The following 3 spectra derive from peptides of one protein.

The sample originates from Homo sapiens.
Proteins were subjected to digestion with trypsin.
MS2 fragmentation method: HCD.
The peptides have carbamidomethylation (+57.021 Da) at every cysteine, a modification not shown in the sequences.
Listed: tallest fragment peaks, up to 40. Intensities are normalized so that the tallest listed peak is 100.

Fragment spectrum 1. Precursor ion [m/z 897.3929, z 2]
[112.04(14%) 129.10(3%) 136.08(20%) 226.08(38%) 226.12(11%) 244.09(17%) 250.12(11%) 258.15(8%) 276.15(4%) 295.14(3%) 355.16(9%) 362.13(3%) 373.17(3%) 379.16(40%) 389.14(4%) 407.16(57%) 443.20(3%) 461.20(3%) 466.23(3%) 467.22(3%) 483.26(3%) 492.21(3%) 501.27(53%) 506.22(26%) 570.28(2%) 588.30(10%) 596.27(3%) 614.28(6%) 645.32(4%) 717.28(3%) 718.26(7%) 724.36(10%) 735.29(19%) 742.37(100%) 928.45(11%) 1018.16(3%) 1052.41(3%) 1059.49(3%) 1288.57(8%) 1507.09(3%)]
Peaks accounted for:
276.15	y2
501.27	y4
588.30	y5
645.32	y6
742.37	y7
928.45	y8
1059.49	y9
1288.57	y11
244.09	b2
407.16	b3
506.22	b4
735.29	b6
1052.41	b8
129.10	y1-H2O
258.15	y2-H2O
483.26	y4-H2O
570.28	y5-H2O
724.36	y7-H2O
226.08	b2-H2O
389.14	b3-H2O
717.28	b6-H2O
718.26	b6-NH3
379.16	a3
226.12	int. PQ
355.16	int. PQE
467.22	int. PGSPQ
492.21	int. YVND
596.27	int. PGSPQE
136.08	immonium Y
Shortlist:
- [+42.0106]-SNYVNDMWPGSPQEK (prob. 0.99)

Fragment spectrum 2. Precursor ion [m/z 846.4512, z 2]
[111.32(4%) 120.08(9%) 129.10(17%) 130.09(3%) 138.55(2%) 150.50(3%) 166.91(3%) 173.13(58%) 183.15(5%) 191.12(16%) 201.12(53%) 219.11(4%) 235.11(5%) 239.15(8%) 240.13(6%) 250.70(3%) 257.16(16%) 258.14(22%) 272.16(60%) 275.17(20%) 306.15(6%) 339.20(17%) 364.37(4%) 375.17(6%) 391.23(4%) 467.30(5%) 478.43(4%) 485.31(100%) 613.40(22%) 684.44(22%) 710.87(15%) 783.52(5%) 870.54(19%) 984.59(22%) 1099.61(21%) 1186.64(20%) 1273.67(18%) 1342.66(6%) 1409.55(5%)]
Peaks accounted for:
275.17	y2
485.31	y4
613.40	y5
684.44	y6
870.54	y8
984.59	y9
1099.61	y10
1186.64	y11
1273.67	y12
710.87	y13^2
201.12	b2
272.16	b3
129.10	y1-H2O
130.09	y1-NH3
257.16	y2-H2O
258.14	y2-NH3
467.30	y4-H2O
173.13	a2
191.12	int. AF-CO
219.11	int. AF
235.11	int. FS
306.15	int. AFS
339.20	int. PIQ
120.08	immonium F
Shortlist:
- SIAFSSN[+0.9840]NSVAKPIQK (prob. 0.90)
- SIAFSSNN[+0.9840]SVAKPIQK (prob. 0.05)

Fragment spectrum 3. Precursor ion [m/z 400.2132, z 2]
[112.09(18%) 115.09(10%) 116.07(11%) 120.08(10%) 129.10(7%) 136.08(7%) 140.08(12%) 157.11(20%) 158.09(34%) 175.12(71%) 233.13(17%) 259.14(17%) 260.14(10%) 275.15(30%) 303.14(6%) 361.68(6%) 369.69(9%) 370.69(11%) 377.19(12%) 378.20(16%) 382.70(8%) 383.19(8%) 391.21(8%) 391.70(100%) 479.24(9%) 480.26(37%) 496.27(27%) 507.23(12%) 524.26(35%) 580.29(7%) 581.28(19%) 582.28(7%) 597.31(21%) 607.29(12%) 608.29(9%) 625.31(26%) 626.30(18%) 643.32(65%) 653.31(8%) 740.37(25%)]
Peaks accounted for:
175.12	y1
480.26	y4
643.32	y5
377.19	b3
524.26	b4
625.31	b5
157.11	y1-H2O
158.09	y1-NH3
259.14	y2-NH3
303.14	b2-NH3
507.23	b4-NH3
607.29	b5-H2O
496.27	a4
597.31	a5
391.21	p-H2O^2
391.70	p-NH3^2
112.09	immonium R-NH3
120.08	immonium F
136.08	immonium Y
Shortlist:
- RYGFTR (prob. 0.99)

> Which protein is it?
Arginine/serine-rich protein 1 (RSRP1, Q9BUV0).

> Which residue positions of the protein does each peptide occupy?
SNYVNDMWPGSPQEK (2-16), RYGFTR (97-102), SIAFSSNNSVAKPIQK (246-261).

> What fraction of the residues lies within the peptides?
That is 37 of 290 residues, so 13%.